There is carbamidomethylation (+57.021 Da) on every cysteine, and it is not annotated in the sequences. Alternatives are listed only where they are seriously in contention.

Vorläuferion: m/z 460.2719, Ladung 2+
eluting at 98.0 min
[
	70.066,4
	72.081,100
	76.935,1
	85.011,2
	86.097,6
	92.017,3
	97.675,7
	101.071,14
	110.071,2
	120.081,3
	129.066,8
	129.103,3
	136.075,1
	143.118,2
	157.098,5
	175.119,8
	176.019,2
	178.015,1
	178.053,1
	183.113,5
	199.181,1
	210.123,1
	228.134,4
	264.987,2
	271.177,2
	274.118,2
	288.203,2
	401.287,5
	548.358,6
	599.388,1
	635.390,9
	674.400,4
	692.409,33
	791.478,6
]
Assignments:
175.119 y1 +R
288.203 y2 +L
401.287 y3 +L
548.358 y4 +F
635.390 y5 +S
692.409 y6 +G
791.478 y7 +V
129.066 b2 +GA
228.134 b3 +V
271.177 y2-NH3
674.400 y6-H2O
210.123 b3-H2O
101.071 a2
129.103 internal VG-CO
157.098 internal VG
72.081 immonium V
86.097 immonium L/I
120.081 immonium F
Likeliest peptide: GAVGSFLLR - 99%
Modifications: none
Error: +0.6 ppm
Intensity explained: 85%
Bond coverage: 7 of 8
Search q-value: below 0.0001
From protein: LIM zinc-binding domain-containing protein (LtaPh_1911800, A0A640KE94)
Protein positions: 6-14
Organism: Leishmania tarentolae
Observed mass: 918.529 Da

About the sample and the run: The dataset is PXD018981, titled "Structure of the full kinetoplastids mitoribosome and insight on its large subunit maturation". Organisms in this study: Leishmania tarentolae and Trypanosoma cruzi cruzi. Protease used: trypsin. Run on Q Exactive, fragmented with HCD.